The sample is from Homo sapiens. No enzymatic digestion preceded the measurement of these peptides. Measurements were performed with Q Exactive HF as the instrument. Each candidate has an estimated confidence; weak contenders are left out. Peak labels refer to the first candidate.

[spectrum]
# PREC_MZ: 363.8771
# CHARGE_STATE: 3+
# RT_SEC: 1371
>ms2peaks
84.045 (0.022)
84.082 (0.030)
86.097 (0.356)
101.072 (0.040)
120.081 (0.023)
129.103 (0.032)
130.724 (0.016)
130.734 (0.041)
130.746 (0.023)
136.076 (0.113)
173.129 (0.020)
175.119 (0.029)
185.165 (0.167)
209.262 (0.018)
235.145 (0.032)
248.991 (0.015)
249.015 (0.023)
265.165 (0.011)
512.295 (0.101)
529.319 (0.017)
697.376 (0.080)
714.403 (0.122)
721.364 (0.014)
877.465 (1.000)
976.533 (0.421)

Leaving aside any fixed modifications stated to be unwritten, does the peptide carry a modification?
No modifications to list.

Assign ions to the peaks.
175.119 (y1 +R) | 529.319 (y4 +PRT) | 265.165 (y4 2+) | 714.403 (y6 +GQ) | 877.465 (y7 +Y) | 976.533 (y8 +V) | 512.295 (y4-NH3) | 697.376 (y6-NH3) | 185.165 (a2) | 84.045 (imm. Q-NH3) | 86.097 (imm. L/I) | 101.072 (imm. Q) | 136.076 (imm. Y)

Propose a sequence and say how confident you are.
IVYGQPRTR
Confidence: 0.99

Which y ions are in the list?
y1, y4, y6, y7 and y8.

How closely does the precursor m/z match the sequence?
Expected m/z 363.8770; deviation +0.4 ppm.